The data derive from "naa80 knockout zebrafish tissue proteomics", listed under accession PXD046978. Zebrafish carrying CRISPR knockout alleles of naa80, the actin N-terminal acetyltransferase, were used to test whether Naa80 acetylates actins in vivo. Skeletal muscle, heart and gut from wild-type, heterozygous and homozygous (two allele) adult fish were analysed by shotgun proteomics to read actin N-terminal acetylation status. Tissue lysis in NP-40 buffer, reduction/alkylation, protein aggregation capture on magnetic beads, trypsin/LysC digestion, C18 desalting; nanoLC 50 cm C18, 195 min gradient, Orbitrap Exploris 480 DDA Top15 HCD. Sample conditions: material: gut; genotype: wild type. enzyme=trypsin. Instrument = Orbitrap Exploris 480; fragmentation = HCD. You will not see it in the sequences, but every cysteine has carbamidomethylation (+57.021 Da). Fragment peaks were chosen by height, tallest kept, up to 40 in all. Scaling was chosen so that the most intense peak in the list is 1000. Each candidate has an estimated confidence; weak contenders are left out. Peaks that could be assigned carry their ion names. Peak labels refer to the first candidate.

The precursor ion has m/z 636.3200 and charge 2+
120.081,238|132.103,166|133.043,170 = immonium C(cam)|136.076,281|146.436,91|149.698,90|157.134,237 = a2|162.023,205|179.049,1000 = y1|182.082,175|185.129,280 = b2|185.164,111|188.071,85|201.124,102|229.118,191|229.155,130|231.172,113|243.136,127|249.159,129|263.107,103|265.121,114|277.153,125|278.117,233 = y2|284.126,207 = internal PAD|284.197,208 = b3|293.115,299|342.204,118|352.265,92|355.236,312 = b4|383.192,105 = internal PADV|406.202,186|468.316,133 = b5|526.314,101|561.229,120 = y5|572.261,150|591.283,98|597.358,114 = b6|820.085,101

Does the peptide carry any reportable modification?
Nope.

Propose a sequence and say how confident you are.
AIVAIENPADVC (very strong, 99%)

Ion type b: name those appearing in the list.
b2, b3, b4, b5 and b6.

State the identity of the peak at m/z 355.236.
m/z 355.236 is identified as b4, representing the first 4 residues (AIVA), charge 1+.

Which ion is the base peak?
The ion y1 gives the peak at m/z 179.049; it corresponds to the last residue (C), charge 1+.

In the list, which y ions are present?
y1, y2 and y5.